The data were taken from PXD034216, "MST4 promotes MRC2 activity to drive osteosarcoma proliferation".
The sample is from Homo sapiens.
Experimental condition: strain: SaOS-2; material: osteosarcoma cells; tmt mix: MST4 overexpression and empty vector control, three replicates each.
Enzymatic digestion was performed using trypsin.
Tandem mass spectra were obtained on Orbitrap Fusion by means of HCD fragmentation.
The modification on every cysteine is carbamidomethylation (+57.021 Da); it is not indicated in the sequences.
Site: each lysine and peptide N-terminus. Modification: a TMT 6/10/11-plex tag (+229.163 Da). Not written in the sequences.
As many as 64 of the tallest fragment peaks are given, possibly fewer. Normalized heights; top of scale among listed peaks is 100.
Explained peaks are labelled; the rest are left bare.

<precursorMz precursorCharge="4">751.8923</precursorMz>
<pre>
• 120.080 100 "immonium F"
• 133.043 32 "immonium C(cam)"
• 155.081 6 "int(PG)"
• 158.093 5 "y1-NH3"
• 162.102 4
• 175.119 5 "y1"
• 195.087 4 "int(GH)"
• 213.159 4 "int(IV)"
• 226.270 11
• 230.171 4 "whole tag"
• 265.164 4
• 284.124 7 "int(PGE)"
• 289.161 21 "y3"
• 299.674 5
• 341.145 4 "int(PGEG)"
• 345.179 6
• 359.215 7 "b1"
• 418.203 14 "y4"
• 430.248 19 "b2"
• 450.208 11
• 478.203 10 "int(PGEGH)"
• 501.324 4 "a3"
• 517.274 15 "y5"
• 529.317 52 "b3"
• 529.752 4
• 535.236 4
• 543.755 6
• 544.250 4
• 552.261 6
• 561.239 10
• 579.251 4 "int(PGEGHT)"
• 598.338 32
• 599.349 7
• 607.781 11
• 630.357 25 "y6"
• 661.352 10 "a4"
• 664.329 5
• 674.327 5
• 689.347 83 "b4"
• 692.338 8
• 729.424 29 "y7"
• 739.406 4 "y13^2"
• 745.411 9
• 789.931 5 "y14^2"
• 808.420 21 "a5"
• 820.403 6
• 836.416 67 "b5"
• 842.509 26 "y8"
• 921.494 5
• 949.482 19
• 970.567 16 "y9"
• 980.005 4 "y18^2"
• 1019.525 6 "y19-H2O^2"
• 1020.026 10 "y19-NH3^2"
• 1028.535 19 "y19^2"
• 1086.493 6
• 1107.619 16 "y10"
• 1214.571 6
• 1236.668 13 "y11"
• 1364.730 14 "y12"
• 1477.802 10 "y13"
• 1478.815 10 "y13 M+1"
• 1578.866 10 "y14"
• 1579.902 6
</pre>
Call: EAVCFIPGEGHTLQEHQIVLVEGGR
Reliability: very strong
Theoretical neutral mass: 3003.5439 Da
Precursor mass error: -1.3 ppm
Explained intensity: 78%
Source protein: Small ribosomal subunit protein uS12m (MRPS12, O15235)
Order not fixed by the main ion series: G8-H11